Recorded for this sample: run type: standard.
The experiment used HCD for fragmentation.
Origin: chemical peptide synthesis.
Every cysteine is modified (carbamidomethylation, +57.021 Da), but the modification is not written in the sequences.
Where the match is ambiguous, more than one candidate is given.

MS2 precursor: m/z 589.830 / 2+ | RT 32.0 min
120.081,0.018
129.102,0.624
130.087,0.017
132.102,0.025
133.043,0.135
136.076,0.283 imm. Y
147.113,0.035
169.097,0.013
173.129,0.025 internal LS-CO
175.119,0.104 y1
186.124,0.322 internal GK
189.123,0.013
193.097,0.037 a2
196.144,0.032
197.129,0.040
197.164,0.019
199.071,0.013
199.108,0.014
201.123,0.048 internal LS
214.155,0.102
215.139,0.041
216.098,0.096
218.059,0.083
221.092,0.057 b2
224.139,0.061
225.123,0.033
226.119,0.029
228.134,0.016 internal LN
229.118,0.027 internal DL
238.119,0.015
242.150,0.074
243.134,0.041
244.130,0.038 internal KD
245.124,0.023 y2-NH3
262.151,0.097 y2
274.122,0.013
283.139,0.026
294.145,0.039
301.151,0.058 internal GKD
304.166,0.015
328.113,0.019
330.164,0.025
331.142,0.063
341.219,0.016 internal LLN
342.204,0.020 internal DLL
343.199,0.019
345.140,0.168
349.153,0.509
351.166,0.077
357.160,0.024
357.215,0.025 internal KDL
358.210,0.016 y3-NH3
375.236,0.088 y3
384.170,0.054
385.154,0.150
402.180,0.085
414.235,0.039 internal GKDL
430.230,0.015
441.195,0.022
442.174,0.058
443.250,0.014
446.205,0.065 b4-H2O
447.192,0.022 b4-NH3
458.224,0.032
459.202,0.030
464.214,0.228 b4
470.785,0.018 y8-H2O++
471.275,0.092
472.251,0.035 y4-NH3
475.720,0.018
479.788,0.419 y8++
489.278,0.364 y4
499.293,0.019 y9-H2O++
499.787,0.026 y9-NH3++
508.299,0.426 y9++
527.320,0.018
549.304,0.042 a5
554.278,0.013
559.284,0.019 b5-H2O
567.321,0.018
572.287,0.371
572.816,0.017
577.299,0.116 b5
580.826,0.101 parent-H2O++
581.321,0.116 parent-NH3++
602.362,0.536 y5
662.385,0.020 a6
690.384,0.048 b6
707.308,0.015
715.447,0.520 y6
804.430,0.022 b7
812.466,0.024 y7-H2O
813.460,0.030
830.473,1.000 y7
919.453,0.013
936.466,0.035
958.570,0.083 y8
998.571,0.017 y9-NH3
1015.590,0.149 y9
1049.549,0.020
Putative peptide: YGKDLLNLSR (confident, 99%)
Modified residues: none
Cleavages seen: 9 of 9